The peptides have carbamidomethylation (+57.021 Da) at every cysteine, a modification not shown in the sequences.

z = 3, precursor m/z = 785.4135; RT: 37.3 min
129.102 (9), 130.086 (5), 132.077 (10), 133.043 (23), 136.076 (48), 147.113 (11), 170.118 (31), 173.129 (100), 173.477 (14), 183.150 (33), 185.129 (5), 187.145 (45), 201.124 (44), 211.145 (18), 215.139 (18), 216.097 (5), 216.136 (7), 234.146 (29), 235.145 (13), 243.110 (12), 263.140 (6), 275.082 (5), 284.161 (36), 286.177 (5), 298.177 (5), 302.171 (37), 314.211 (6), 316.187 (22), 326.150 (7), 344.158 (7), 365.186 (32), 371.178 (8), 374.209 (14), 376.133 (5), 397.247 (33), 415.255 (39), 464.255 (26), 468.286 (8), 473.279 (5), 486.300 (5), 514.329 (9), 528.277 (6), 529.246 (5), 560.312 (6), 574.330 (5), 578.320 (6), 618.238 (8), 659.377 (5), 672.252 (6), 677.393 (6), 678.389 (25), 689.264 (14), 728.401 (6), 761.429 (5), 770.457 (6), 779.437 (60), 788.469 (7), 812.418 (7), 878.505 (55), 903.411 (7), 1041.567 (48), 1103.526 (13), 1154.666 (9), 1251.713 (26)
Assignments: a2 at 173.129, y6 at 779.437, y7 at 878.505, y8 at 1041.567, Imm-Y at 136.076, int. IT-CO at 187.145, b2 at 201.124, b4 at 415.255, b3 at 302.171, b3-H2O at 284.161, int. PL-CO at 183.150, b4-H2O at 397.247, y3 at 365.186, y2 at 234.146, y4 at 464.255, y10 at 1251.713, y5 at 678.389, Imm-C(cam) at 133.043, int. TK(hib) at 316.187, int. PL at 211.145, int. IT at 215.139, int. PLY at 374.209, int. YV-CO at 235.145, b10 at 1103.526, int. NQ at 243.110, y1 at 147.113, y9 at 1154.666, int. VTK(hib)V at 514.329, y1-H2O at 129.102, int. CPL at 371.178, b5-H2O at 468.286, b8-NH3 at 812.418, y2-H2O at 216.136, int. NQT-H2O at 326.150, int. NQT at 344.158, int. K(hib)V at 314.211, int. YVTK(hib) at 578.320, b7 at 728.401, int. YV at 263.140, b5 at 486.300, int. PLYVT at 574.330, int. NC at 275.082, int. TIA at 286.177, y1-NH3 at 130.086, int. IA at 185.129, int. TNC at 376.133, int. PLYV at 473.279, int. TK(hib)-H2O at 298.177, y6-H2O at 761.429, int. TN at 216.097
Plausible peptides:
* SITIANQTNCPLYVTK(hib)VMSK, highly likely, 90%
Mods: hydroxyisobutyrylation on K16 | Chemical formula: C102H172N26O33S2 | Calculated mass: 2353.2022 Da | Cleavages seen: 15 of 19 | Protein match: Dihydropyrimidinase-related protein 2 (Dpysl2, O08553) | Position in protein: 239-258 | Species: Mus musculus | Observed mass: 2353.219 Da

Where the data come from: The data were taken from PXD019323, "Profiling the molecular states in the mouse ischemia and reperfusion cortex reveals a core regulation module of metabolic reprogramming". This sample is of Mus musculus origin. Digestion was done with trypsin. MS instrument: Q Exactive Plus | fragmentation: HCD.